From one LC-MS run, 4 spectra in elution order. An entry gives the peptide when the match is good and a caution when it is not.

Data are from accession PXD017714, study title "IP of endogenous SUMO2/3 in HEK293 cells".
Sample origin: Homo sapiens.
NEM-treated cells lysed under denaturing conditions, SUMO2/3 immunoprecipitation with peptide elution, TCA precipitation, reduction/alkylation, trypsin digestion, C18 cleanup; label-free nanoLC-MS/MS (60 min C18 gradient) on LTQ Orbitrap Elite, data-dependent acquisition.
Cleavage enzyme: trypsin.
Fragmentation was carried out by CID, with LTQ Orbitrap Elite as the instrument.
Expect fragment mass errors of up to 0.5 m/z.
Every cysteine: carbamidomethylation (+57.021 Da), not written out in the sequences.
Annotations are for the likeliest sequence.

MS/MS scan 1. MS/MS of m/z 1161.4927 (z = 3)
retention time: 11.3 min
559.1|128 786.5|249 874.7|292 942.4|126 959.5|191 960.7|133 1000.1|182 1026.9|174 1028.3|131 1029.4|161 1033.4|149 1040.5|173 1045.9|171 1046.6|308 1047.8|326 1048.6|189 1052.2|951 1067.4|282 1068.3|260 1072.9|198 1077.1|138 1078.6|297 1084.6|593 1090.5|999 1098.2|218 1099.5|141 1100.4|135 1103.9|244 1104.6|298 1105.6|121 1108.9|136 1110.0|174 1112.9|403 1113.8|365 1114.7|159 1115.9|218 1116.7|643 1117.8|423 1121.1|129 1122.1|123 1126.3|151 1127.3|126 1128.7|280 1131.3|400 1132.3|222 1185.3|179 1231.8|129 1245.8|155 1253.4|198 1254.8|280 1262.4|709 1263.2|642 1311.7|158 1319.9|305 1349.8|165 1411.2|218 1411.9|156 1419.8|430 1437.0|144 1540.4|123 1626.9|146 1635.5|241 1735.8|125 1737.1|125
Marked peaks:
1090.5: y31+++
1052.2: y30+++
1262.4: y23++
1116.7: y10
1419.8: y26++
1117.8: y10 M+1
1112.9: y20++ or b32+++
1319.9: y24++
786.5: y7
959.5: b10
1029.4: y9
1126.3: b22++
1033.4: y29+++
1099.5: y10-NH3
960.7: b10 M+1
1231.8: y11
942.4: b10-NH3
1735.8: b17
Proposed sequence: TLNGGSDAQDGNQPQHN[Deamidated]GESNEDSKDNHEASTK
Chance of being right: 50%
Also possible: TLNGGSDAQDGN[Deamidated]QPQHNGESNEDSKDNHEASTK [15%]; TLNGGSDAQDGNQPQHNGESN[Deamidated]EDSKDNHEASTK [10%]; TLNGGSDAQDGNQPQ[Deamidated]HNGESNEDSKDNHEASTK [5%]; other [20%]
The peaks do not settle the modification site.
Observed mass: 3481.456 Da

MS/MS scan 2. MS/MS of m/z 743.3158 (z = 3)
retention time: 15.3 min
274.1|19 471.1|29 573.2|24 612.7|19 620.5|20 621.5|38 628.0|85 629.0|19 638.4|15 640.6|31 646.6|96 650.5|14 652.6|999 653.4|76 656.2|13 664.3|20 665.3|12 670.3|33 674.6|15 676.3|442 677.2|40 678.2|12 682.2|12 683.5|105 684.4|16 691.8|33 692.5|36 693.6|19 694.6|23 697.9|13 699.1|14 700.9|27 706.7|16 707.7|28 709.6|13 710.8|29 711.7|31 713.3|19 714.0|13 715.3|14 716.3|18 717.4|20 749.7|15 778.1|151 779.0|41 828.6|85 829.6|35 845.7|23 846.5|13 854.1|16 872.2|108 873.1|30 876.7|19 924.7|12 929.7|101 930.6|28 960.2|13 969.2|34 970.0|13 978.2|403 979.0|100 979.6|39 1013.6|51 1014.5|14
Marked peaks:
652.6: y19+++
676.3: y20+++
978.2: y19++
778.1: y15++
872.2: y17++
929.7: y18++
646.6: y19-H2O+++ or y19-NH3+++
628.0: y12++
828.6: y16++
621.5: b13++
691.8: y13++
573.2: b6
Proposed sequence: SDAPDSTGDQPGLHQDNSSN[Deamidated]GK
Chance of being right: 65%
Also possible: SDAPDSTGDQPGLHQDN[Deamidated]SSNGK [15%]; SDAPDSTGDQPGLHQ[Deamidated]DNSSNGK [10%]; other [10%]
The peaks do not settle the modification site.
Observed mass: 2226.926 Da

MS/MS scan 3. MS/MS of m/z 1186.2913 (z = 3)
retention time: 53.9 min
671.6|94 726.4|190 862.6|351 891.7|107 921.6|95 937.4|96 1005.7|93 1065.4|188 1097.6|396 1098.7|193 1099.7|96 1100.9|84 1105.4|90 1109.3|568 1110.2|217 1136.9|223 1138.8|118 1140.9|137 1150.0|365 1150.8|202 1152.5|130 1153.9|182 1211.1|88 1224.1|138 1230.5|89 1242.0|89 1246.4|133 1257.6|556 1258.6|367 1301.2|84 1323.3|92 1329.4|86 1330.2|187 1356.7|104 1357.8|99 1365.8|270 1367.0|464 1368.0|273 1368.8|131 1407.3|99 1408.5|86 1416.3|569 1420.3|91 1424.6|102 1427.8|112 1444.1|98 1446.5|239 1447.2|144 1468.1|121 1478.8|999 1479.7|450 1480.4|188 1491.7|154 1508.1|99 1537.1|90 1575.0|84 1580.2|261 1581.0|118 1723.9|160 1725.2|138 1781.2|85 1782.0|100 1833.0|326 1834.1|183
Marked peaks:
1416.3: y26++
1257.6: y10
1097.6: y9
1258.6: y10 M+1
862.6: y15++
1580.2: y29++
1098.7: y9 M+1
726.4: b7
1480.4: y27++
1723.9: y15
1491.7: b15
1246.4: y23++
1138.8: y20++
1427.8: y12
1356.7: y11
1357.8: y11 M+1
1444.1: b28++
671.6: y5
1537.1: y28++
1230.5: b24++
1211.1: y22++
Proposed sequence: QGLVSLQPN[Deamidated]QASGPLQTLPQAAVCPTDLPQLWK
Chance of being right: 40%
Also possible: QGLVSLQPNQ[Deamidated]ASGPLQTLPQAAVCPTDLPQLWK [25%]; QGLVSLQPNQASGPLQ[Deamidated]TLPQAAVCPTDLPQLWK [10%]; QGLVSLQPNQASGPLQTLPQAAVCPTDLPQLWK selected as M+1 [5%]; other [20%]
Observed mass: 3555.852 Da

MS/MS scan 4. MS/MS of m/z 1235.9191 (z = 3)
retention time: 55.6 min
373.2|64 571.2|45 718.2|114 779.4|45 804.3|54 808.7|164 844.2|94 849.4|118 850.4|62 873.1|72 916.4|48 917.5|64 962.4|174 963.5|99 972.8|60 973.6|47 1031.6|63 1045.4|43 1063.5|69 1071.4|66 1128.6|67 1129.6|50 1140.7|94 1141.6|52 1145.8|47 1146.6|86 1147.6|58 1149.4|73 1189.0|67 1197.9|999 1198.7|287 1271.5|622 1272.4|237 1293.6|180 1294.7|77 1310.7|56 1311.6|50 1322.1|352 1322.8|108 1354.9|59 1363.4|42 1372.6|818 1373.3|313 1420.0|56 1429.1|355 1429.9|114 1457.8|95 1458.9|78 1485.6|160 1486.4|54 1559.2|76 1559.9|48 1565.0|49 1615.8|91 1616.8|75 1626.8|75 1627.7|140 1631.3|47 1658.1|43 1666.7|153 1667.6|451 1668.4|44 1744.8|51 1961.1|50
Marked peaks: no assignments
Proposed sequence: no confident match
Observed mass: 3704.735 Da